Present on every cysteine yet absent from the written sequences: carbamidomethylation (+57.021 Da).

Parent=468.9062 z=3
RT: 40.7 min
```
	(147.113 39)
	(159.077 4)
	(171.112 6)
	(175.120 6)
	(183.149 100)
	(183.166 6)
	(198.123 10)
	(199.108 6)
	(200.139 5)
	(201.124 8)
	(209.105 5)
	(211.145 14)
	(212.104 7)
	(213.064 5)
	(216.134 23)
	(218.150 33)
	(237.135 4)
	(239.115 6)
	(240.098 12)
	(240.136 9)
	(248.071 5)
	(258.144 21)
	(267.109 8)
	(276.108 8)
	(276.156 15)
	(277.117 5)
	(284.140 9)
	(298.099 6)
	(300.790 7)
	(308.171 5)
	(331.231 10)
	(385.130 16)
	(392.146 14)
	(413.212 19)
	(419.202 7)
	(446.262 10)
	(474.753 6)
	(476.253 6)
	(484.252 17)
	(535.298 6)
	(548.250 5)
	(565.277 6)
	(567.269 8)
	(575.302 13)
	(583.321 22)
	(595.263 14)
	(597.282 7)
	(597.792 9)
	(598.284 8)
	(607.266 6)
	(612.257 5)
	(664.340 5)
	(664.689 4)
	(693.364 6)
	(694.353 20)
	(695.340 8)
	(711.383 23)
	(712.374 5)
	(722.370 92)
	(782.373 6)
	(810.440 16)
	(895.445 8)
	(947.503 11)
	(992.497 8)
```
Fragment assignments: y1 +K (147.113) | y2 +E (276.156) | y3 +H (413.212) | y4 +A (484.252) | y5 +V (583.321) | y6 +Q (711.383) | y7 +V (810.440) | y8 +H (947.503) | y10^2+ +SC (597.792) | b2 +PI (211.145) | b5 +SCH (595.263) | b9 (992.497) | b10^2+ +H (565.277) | y2-18 (258.144) | y6-18 (693.364) | y6-17 (694.353) | a2 (183.149) | a5 (567.269) | internal VA (171.112) | internal IS (201.124) | internal AH (209.105) | internal HV (237.135) | internal HE-28 (239.115) | internal SC (248.071) | internal HE (267.109) | internal CH (298.099) | internal VAH (308.171) | internal SCH (385.130)
Likeliest peptide: PISCHVQVAHEK (0.99)
Modified residues: only the fixed ones; Calculated monoisotopic mass: 1403.6980 Da; Precursor error: -0.9 ppm; Matched intensity: 53%; Cleavages seen: 9 of 11; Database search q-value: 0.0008; Protein: Glucokinase regulatory protein (Gckr, Q07071); Position in protein: 556-567; Species: Rattus norvegicus; Measured neutral mass: 1403.697 Da; Specificity: one end was not made by the enzyme

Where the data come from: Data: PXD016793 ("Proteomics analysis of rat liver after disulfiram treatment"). The sample originates from Rattus norvegicus. The study asks how long-term dietary disulfiram changes the liver proteome in relation to its anti-obesity effects. Male Sprague-Dawley rats were fed standard diet alone or supplemented with a low or high dose of disulfiram for 12 weeks (8 per group). Livers were analysed by label-free proteomics. The digestion used trypsin. Spectra from Q Exactive, fragmentation method HCD.